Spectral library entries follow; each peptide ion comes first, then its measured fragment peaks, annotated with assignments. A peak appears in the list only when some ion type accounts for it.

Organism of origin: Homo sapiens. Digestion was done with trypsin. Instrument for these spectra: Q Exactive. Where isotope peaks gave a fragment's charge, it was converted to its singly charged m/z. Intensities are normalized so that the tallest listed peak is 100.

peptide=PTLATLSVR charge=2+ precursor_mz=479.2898
158.094:31.9 [y(1)-NH3+] 171.114:59.0 [a(2)+] 175.120:93.1 [y(1)+] 181.099:45.5 [b(2)-H2O+] 199.109:35.3 [b(2)+]
294.183:11.4 [b(3)-H2O+] 344.196:8.9 [y(3)-NH3+] 474.312:11.2 [y(4)+] 575.356:36.6 [y(5)+] 628.377:13.1 [y(6)-H2O+]
646.393:80.6 [y(6)+] 759.478:97.6 [y(7)+] 842.515:10.0 [y(8)-H2O+] 860.528:100.0 [y(8)+]
Assignment confidence: 99%

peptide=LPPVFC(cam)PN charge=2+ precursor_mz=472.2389
120.082:81.2 [immonium F] 133.044:19.6 [immonium C(cam)] 133.062:16.3 [y(1)+] 183.151:52.8 [a(2)+] 211.145:26.6 [b(2)+]
212.104:9.2 [y(2)-H2O+] 213.088:45.5 [y(2)-NH3+] 230.115:100.0 [y(2)+] 294.183:37.5 [internal-PPV] 308.199:10.0 [b(3)+]
344.198:21.2 [internal-PVF] 407.268:16.6 [b(4)+] 441.254:35.0 [internal-PPVF] 554.335:12.2 [b(5)+] 601.284:19.5 [internal-PPVFC(cam)]
Assignment confidence: 99%

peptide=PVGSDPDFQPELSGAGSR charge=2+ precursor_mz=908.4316
120.082:12.9 [immonium F] 158.093:5.3 [y(1)-NH3+] 169.135:55.2 [a(2)+] 173.130:5.3 [internal-LS-CO] 175.120:18.1 [y(1)+]
185.093:9.9 [internal-DP-CO] 197.130:26.2 [b(2)+] 201.125:6.2 [internal-LS] 213.087:12.1 [internal-DP] 254.151:11.4 [b(3)+]
323.175:4.0 [b(4)-H2O+] 341.185:4.4 [b(4)+] 359.158:6.1 [internal-VGSD] 438.201:4.5 [b(5)-H2O+] 456.213:31.4 [b(5)+]
488.216:7.3 [internal-PDFQ] 534.267:8.2 [y(6)+] 647.353:8.6 [y(7)+] 873.448:80.9 [y(9)+] 984.485:4.6 [y(10)-NH3+]
1001.512:10.3 [y(10)+] 1148.581:32.5 [y(11)+] 1263.613:4.1 [y(12)+] 1360.660:100.0 [y(13)+] 1475.686:5.8 [y(14)+]
1619.729:19.2 [y(16)+]
Assignment confidence: 99%